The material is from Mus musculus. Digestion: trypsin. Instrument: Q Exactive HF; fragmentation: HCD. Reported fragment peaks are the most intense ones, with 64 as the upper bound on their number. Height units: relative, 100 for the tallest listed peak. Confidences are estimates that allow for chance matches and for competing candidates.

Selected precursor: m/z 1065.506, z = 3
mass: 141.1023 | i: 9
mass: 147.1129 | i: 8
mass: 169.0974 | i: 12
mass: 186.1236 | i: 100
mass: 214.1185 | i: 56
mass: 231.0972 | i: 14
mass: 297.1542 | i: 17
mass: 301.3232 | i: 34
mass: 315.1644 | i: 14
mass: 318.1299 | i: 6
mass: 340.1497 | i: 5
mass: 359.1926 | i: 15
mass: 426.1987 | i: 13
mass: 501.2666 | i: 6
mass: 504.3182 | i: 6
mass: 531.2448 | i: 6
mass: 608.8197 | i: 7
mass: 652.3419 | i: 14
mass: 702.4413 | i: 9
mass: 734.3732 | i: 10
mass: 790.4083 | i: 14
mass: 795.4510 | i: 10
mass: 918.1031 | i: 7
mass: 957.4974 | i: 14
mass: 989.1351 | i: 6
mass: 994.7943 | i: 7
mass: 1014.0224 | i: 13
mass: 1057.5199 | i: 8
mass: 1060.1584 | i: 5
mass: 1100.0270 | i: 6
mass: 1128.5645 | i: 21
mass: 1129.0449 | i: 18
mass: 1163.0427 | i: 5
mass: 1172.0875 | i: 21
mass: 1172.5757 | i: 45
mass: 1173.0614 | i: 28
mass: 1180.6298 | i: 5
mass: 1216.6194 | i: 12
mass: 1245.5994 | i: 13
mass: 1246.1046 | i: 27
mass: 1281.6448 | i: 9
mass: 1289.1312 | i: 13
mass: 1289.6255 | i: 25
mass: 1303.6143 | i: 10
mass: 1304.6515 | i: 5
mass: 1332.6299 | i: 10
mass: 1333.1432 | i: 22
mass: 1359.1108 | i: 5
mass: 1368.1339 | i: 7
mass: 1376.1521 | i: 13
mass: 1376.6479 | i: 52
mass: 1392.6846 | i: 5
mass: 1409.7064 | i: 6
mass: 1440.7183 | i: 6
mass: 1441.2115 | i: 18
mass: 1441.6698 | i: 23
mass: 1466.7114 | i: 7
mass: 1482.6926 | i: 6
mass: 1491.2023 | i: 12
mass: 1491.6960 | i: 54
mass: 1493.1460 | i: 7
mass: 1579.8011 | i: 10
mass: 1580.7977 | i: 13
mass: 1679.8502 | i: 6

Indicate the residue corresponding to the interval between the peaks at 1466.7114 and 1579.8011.
That is a gap of 113.0897, so it matches leucine or isoleucine (L/I) (residue mass 113.0841).

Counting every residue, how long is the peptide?
It has 30 residues.

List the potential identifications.
NVTESSSFSGGDNPHVLYSPEFRISGAPDK [confident, 99%]

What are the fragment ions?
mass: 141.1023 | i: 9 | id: int. AP-CO
mass: 147.1129 | i: 8 | id: y1
mass: 169.0974 | i: 12 | id: int. AP
mass: 186.1236 | i: 100 | id: a2
mass: 214.1185 | i: 56 | id: b2
mass: 231.0972 | i: 14 | id: int. TE
mass: 297.1542 | i: 17 | id: b3-H2O
mass: 301.3232 | i: 34 | id: none
mass: 315.1644 | i: 14 | id: b3
mass: 318.1299 | i: 6 | id: int. TES
mass: 340.1497 | i: 5 | id: none
mass: 359.1926 | i: 15 | id: y3
mass: 426.1987 | i: 13 | id: b4-H2O
mass: 501.2666 | i: 6 | id: none
mass: 504.3182 | i: 6 | id: none
mass: 531.2448 | i: 6 | id: b5
mass: 608.8197 | i: 7 | id: y11^2
mass: 652.3419 | i: 14 | id: y12^2
mass: 702.4413 | i: 9 | id: none
mass: 734.3732 | i: 10 | id: none
mass: 790.4083 | i: 14 | id: y14^2
mass: 795.4510 | i: 10 | id: none
mass: 918.1031 | i: 7 | id: none
mass: 957.4974 | i: 14 | id: none
mass: 989.1351 | i: 6 | id: none
mass: 994.7943 | i: 7 | id: none
mass: 1014.0224 | i: 13 | id: y18^2
mass: 1057.5199 | i: 8 | id: none
mass: 1060.1584 | i: 5 | id: none
mass: 1100.0270 | i: 6 | id: y20^2
mass: 1128.5645 | i: 21 | id: y21^2
mass: 1129.0449 | i: 18 | id: none
mass: 1163.0427 | i: 5 | id: none
mass: 1172.0875 | i: 21 | id: y22^2
mass: 1172.5757 | i: 45 | id: none
mass: 1173.0614 | i: 28 | id: none
mass: 1180.6298 | i: 5 | id: none
mass: 1216.6194 | i: 12 | id: y11
mass: 1245.5994 | i: 13 | id: y23^2
mass: 1246.1046 | i: 27 | id: y23^2 isotope
mass: 1281.6448 | i: 9 | id: none
mass: 1289.1312 | i: 13 | id: y24^2
mass: 1289.6255 | i: 25 | id: y24^2 isotope
mass: 1303.6143 | i: 10 | id: none
mass: 1304.6515 | i: 5 | id: none
mass: 1332.6299 | i: 10 | id: y25^2
mass: 1333.1432 | i: 22 | id: y25^2 isotope
mass: 1359.1108 | i: 5 | id: none
mass: 1368.1339 | i: 7 | id: none
mass: 1376.1521 | i: 13 | id: y26^2
mass: 1376.6479 | i: 52 | id: none
mass: 1392.6846 | i: 5 | id: none
mass: 1409.7064 | i: 6 | id: none
mass: 1440.7183 | i: 6 | id: none
mass: 1441.2115 | i: 18 | id: none
mass: 1441.6698 | i: 23 | id: none
mass: 1466.7114 | i: 7 | id: y13
mass: 1482.6926 | i: 6 | id: y28-NH3^2
mass: 1491.2023 | i: 12 | id: y28^2
mass: 1491.6960 | i: 54 | id: none
mass: 1493.1460 | i: 7 | id: none
mass: 1579.8011 | i: 10 | id: y14
mass: 1580.7977 | i: 13 | id: y14 isotope
mass: 1679.8502 | i: 6 | id: none

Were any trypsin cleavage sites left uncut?
The chain stayed uncut after R23, which makes 1.

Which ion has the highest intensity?
m/z 186.1236 represents a2, namely the first 2 residues (NV), charge 1+, minus CO.

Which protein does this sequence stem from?
Myelin-associated glycoprotein (Mag, P20917), residues 541 to 570.